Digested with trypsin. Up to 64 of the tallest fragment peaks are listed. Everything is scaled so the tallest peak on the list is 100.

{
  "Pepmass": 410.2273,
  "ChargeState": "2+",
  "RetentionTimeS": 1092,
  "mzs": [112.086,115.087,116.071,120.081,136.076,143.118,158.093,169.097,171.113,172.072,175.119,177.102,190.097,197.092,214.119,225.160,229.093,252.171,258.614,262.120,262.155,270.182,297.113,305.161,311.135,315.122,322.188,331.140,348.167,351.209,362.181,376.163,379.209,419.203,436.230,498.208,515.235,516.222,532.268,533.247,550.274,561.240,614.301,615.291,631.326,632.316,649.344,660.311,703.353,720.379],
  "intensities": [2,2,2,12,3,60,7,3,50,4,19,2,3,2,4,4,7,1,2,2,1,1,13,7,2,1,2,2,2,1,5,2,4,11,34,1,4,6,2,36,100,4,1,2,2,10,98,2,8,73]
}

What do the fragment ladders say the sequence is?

The uncharged mass of the precursor at m/z 410.2273 (2+) is 818.440 Da.

y series from the C-terminal end, starting value H2O + H+ (19.018):
y1 175.119: +156.101 = R
y2 322.188: +147.069 = F
y3 379.209: +57.021 = G
y4 436.230: +57.021 = G
y5 550.274: +114.044 = N
y6 649.344: +99.070 = V
y7 720.379: +71.035 = A
From the end of the y ladder to the whole peptide (MH+): 99.07 = V

Beginning at a proton (1.007), read the b ions from the N-terminus:
b2 171.113: +170.106 = a gap that could be A + V, or G + L/I
b3 270.182: +99.069 = V

VAVNGGFR matches; calculated mass 818.440 Da.

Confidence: almost certain, 99%
Marked peaks: 112.086 (immonium R-NH3); 120.081 (immonium F); 143.118 (a2); 158.093 (y1-NH3); 171.113 (b2); 172.072 (internal NG); 175.119 (y1); 214.119 (internal VN); 229.093 (internal NGG); 252.171 (b3-H2O); 262.120 (internal GGF); 270.182 (b3); 305.161 (y2-NH3); 322.188 (y2); 362.181 (y3-NH3); 376.163 (internal NGGF); 379.209 (y3); 419.203 (y4-NH3); 436.230 (y4); 533.247 (y5-NH3); 550.274 (y5); 632.316 (y6-NH3); 649.344 (y6); 703.353 (y7-NH3); 720.379 (y7)